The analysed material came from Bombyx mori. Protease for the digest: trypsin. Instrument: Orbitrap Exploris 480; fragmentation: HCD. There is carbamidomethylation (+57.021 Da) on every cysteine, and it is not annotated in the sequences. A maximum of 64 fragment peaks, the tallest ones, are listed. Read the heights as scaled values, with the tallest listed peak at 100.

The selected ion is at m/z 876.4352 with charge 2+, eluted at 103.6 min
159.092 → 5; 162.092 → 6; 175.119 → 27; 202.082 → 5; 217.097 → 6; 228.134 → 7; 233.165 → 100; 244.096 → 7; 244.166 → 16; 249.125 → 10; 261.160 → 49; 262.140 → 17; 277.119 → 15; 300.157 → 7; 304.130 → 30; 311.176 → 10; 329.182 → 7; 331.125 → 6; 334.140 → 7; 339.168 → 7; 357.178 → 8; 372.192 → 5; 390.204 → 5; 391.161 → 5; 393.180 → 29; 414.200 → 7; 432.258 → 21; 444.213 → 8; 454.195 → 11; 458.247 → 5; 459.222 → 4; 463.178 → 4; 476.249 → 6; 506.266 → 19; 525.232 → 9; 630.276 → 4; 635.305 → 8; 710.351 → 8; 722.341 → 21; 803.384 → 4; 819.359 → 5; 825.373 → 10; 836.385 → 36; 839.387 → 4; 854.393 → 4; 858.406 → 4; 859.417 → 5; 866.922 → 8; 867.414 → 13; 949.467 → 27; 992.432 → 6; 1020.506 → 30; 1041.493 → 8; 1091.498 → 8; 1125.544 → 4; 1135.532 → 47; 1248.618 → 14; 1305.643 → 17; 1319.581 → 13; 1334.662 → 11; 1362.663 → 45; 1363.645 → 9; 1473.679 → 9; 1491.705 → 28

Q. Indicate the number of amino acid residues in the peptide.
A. Number of residues: 16.

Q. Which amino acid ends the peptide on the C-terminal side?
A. Lysine [K].

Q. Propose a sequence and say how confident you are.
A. LFEGGLDALNSEIMDK
Estimated confidence: very strong

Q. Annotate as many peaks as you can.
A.
202.08: internal NS
228.13: internal LN
233.17: a2
244.10: internal EGG
249.13: internal FE-28
261.16: b2
262.14: y2
277.12: internal FE
300.16: internal LDA
331.13: internal NSE
334.14: internal FEG
357.18: internal EGGL
372.19: b3-18
390.20: b3
391.16: internal FEGG
393.18: y3
414.20: internal DALN
444.21: internal LNSE
506.27: y4
635.31: y5
722.34: y6
819.36: y7-17
836.39: y7
949.47: y8
1020.51: y9
1135.53: y10
1248.62: y11
1305.64: y12
1362.66: y13
1491.71: y14

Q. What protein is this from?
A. Troponin T (692913, A0A8R2LZ27), residues 285 to 300.